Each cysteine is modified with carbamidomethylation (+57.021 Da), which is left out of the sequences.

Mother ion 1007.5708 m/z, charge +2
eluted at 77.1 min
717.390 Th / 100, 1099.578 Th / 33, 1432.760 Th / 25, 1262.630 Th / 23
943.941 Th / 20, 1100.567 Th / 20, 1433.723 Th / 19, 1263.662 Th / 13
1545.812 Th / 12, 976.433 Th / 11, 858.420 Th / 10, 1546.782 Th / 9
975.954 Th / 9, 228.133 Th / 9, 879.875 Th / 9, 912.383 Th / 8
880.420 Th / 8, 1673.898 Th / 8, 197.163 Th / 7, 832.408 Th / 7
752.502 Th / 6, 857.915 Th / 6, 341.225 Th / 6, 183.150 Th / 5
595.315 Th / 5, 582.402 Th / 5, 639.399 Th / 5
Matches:
- KLVQLGIYPAVDPLASSSR: 0.90
Theoretical neutral mass: 2013.1259 Da
Precursor mass error: +0.6 ppm
Bond coverage: 7 of 18
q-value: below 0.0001
Species: Streptococcus pneumoniae
Measured neutral mass: 2013.127 Da
Stretches of unproven order: K1-V3, G6-I7, P9-V11, P13-R19
Fragment ions: 717.39 y7; 1099.58 y11; 1432.76 y14; 1262.63 y12; 1545.81 y15; 228.13 int(VQ); 1673.90 y16; 832.41 y8; 752.50 b7; 582.40 b5

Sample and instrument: Organisms in this study: Streptococcus pneumoniae TIGR4 and Streptococcus pneumoniae D39. Cleaved with trypsin. Run on Q Exactive HF.